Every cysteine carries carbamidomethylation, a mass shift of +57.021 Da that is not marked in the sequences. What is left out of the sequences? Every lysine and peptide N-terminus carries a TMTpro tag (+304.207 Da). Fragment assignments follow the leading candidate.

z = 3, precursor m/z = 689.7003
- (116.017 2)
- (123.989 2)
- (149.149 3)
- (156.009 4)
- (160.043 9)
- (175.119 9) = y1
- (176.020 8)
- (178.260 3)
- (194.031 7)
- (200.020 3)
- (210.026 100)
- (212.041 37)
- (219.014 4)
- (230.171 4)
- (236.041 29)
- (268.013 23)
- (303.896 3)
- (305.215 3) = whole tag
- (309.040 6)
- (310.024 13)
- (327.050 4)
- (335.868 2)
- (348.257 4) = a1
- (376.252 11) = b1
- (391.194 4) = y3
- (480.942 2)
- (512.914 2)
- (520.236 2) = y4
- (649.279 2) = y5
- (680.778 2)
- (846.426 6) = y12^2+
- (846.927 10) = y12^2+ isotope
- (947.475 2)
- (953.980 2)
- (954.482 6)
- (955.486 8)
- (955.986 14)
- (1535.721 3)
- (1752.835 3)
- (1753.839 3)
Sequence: APSPEKAEEESER - 0.90
Mods: only the fixed ones
Error: +0.7 ppm
Backbone bonds with an ion: 5 of 12
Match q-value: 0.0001
Organism: Mus musculus
Residues the ladder does not order: P2-E8, S11-E12

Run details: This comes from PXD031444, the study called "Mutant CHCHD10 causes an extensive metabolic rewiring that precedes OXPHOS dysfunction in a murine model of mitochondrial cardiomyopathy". Sample source (organism): Mus musculus. The sample: material: heart. Proteins were subjected to digestion with trypsin. Instrument = Orbitrap Fusion Lumos; fragmentation = HCD.